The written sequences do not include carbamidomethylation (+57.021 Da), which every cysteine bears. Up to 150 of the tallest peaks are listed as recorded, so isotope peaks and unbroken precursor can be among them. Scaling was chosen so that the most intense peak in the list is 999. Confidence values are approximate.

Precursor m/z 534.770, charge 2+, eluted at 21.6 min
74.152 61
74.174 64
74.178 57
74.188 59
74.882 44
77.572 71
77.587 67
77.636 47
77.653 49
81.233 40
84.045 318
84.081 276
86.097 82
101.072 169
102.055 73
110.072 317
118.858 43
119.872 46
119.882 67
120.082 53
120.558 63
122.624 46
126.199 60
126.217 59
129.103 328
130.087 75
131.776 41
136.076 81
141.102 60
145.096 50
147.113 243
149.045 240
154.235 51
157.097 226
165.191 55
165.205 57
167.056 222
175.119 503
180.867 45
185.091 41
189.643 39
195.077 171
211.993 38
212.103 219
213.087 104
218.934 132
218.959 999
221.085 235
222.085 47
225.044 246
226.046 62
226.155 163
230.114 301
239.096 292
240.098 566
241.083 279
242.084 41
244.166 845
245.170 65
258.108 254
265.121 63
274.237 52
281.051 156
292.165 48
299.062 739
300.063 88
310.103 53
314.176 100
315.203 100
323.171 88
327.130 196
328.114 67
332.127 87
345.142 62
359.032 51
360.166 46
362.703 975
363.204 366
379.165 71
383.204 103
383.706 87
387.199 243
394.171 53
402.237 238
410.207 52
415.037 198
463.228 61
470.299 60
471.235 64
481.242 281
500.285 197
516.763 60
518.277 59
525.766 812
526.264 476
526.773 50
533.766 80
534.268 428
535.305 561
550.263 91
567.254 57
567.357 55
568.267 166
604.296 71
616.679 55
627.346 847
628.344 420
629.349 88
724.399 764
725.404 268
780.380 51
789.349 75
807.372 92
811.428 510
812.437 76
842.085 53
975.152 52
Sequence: QESPPQSAPK [0.99]
Elemental formula: C45H73N13O17
Monoisotopic mass: 1067.5247 Da
Explained intensity: 52%
Bond coverage: 7 of 9
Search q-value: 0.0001
Protein: Transcription factor BTF3 (uncNacbeta, Q9VPR2)
Organism: Drosophila melanogaster
Observed mass: 1067.525 Da
Stretches of unproven order: Q1-E2, P5-Q6
Interpreted peaks: 147.113 [y(1)] | 244.166 [y(2)] | 315.203 [y(3)] | 402.237 [y(4)] | 627.346 [y(6)] | 314.176 [y(6)++] | 724.399 [y(7)] | 362.703 [y(7)++] | 811.428 [y(8)] | 258.108 [b(2)] | 345.142 [b(3)] | 129.103 [y(1)-H2O] | 130.087 [y(1)-NH3] | 226.155 [y(2)-H2O] | 240.098 [b(2)-H2O] | 241.083 [b(2)-NH3] | 327.130 [b(3)-H2O] | 328.114 [b(3)-NH3] | 101.072 [a(1)] | 230.114 [a(2)] | 525.766 [precursor-H2O++] | 157.097 [int SP-CO] | 185.091 [int SP] | 323.171 [int PPQ] | 481.242 [int PPQSA] | 84.045 [imm(E-H2O)] | 84.081 [imm(K-NH3)] | 102.055 [imm(E)] | 242.084 [b(2)-NH3 M+1] | 245.170 [y(2) M+1] | 363.204 [y(7)++ M+1] | 526.264 [precursor-H2O++ M+1] | 628.344 [y(6) M+1] | 629.349 [y(6) M+2] | 725.404 [y(7) M+1] | 812.437 [y(8) M+1]

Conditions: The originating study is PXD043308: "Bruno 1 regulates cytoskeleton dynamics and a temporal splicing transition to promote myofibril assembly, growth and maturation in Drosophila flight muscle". Source species: Drosophila melanogaster. Dissected flight muscle (30 flies per sample) processed with iST kit (trypsin); peptides separated on 25 cm C18 nanoLC column, 100 min gradient; Q Exactive HF, data-dependent top-10 acquisition, label-free. The sample: material: flight muscle. Digestion of the proteins employed trypsin. Data were collected with HCD fragmentation on Q Exactive HF.